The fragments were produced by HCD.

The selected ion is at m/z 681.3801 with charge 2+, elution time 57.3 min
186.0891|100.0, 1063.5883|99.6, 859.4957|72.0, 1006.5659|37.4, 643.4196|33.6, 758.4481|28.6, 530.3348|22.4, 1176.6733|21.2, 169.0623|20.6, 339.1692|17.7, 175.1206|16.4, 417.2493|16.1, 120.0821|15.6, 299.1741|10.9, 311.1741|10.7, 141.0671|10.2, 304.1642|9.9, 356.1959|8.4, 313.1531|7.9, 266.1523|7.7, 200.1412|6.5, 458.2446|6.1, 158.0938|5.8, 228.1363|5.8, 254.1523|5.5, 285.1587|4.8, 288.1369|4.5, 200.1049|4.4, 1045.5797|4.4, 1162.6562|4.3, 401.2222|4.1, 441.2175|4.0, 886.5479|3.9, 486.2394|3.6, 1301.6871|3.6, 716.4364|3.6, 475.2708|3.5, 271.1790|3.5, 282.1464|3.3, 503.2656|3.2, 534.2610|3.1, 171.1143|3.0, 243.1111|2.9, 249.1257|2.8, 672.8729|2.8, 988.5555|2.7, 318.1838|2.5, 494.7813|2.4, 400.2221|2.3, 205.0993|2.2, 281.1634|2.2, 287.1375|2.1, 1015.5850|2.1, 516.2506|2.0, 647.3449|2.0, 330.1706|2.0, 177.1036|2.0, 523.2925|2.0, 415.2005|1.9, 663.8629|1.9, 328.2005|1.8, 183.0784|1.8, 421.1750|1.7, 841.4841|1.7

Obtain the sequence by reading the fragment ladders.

The neutral mass of the precursor (m/z 681.3801, 2+) is 1360.746 Da.

y ions in order from the C-terminus, measured from water plus a proton (19.018):
y1 175.1206: +156.1028 = R
y2 304.1642: +129.0436 = E
y3 417.2493: +113.0851 = L/I
y4 530.3348: +113.0855 = L/I
y5 643.4196: +113.0848 = L/I
y6 758.4481: +115.0285 = D
y7 859.4957: +101.0476 = T
y8 1006.5659: +147.0702 = F
y9 1063.5883: +57.0224 = G
y10 1176.6733: +113.0850 = L/I
The gap from the last y ion to the whole peptide (MH+) is 185.08, which corresponds to a mass that would fit A + N, or G + Q

Starting from a proton (1.007), the b series reads from the N-terminus:
b2 186.0891: +185.0818 = a mass that would fit A + N, or G + Q
b3 299.1741: +113.0850 = L/I
b4 356.1959: +57.0218 = G
b5 503.2656: +147.0697 = F

Combined: <gap 185.0818>LGFTDLLLER. These steps give only the mass of each gap. L = Leu or Ile.

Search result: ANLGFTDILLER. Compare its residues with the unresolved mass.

185.0818: AN, 185.080 by calculation
The whole peptide comes to 1360.735 Da, against 1360.746 measured.

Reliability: 99%
Labelled peaks:
imm(F): 120.0821
a2: 158.0938
b2-NH3: 169.0623
internal-LG: 171.1143
y1: 175.1206
internal-GF-CO: 177.1036
b2: 186.0891
internal-NL-CO: 200.1412
internal-GF: 205.0993
internal-NL: 228.1363
internal-FT: 249.1257
a3: 271.1790
b3-H2O: 281.1634
b3-NH3: 282.1464
internal-NLG: 285.1587
y2-NH3: 287.1375
b3: 299.1741
y2: 304.1642
internal-LGF: 318.1838
a4: 328.2005
internal-TDI: 330.1706
b4-NH3: 339.1692
b4: 356.1959
y3-NH3: 400.2221
y3: 417.2493
internal-GFTD: 421.1750
a5: 475.2708
b5-NH3: 486.2394
y8-H2O 2+: 494.7813
b5: 503.2656
y9-H2O 2+: 523.2925
y4: 530.3348
y5: 643.4196
precursor-NH3 2+: 672.8729
y6: 758.4481
y7-H2O: 841.4841
y7: 859.4957
y8-H2O: 988.5555
y8: 1006.5659
y9-H2O: 1045.5797
y9: 1063.5883
y10: 1176.6733